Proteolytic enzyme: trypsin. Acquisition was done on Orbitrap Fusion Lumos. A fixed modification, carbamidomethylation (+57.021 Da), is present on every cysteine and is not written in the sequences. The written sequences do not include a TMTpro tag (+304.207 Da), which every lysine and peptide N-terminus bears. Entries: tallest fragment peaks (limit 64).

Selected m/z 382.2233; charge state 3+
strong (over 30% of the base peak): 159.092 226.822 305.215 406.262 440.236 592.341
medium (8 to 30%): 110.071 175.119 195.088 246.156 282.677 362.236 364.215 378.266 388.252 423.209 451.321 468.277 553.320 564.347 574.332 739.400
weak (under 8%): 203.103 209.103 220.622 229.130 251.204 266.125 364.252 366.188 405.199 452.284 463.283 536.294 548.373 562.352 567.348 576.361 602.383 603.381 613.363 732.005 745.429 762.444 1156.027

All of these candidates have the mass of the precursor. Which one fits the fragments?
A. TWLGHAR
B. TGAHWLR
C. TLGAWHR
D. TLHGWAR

Answer: A

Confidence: 0.99
Assigned peaks: 440.236 is y4; 406.262 is b1; 159.092 is imm(W); 592.341 is b2; 305.215 is whole tag; 553.320 is y5; 246.156 is y2; 175.119 is y1; 564.347 is a2; 195.088 is int. GH; 378.266 is a1; 110.071 is imm(H); 423.209 is y4-NH3; 574.332 is b2-H2O; 739.400 is y6; 366.188 is y3-NH3; 220.622 is y4++; 266.125 is int. GHA; 536.294 is y5-NH3; 209.103 is int. HA; 229.130 is y2-NH3; 762.444 is b4